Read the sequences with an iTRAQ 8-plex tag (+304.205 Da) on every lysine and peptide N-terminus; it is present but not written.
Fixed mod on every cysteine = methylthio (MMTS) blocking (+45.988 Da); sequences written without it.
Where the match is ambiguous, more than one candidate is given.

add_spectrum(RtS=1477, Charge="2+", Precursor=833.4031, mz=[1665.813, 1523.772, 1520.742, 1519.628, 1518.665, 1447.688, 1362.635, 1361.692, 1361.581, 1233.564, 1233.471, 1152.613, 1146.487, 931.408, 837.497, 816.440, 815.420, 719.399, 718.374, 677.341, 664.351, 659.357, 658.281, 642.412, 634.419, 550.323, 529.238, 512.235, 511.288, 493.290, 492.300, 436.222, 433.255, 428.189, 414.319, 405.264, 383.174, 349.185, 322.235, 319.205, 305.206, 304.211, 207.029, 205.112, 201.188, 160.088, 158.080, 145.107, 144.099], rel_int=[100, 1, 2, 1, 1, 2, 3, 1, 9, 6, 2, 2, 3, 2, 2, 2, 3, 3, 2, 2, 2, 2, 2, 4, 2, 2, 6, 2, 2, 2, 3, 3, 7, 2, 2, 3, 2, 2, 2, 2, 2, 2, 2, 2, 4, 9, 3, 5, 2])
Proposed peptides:
1. QSSGASSSSFSSSR (probable)
Modifications: only the fixed ones; Monoisotopic mass: 1664.7909 Da; Error: +0.5 ppm; Intensity explained: 7%; Backbone bonds with an ion: 5 of 13; Observed mass: 1664.792 Da; Order not shown by the fragments: Q1-S2, S3-G4, S6-F10, S12-R14
Annotation:
| m/z | ion |
|---|---|
| 436.222 | y4 |
| 492.300 | a2 |
| 1146.487 | y12 |
| 349.185 | y3 |
| 664.351 | b4 |
| 718.374 | b5-NH3 |
| 931.408 | y9 |

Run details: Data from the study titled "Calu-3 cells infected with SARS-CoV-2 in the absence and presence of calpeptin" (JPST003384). Source organism: Homo sapiens. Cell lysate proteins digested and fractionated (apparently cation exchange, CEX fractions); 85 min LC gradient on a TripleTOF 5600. Experimental condition: strain: Calu-3; material: cells. The proteins were cleaved with trypsin. Acquisition instrument: TripleTOF 5600.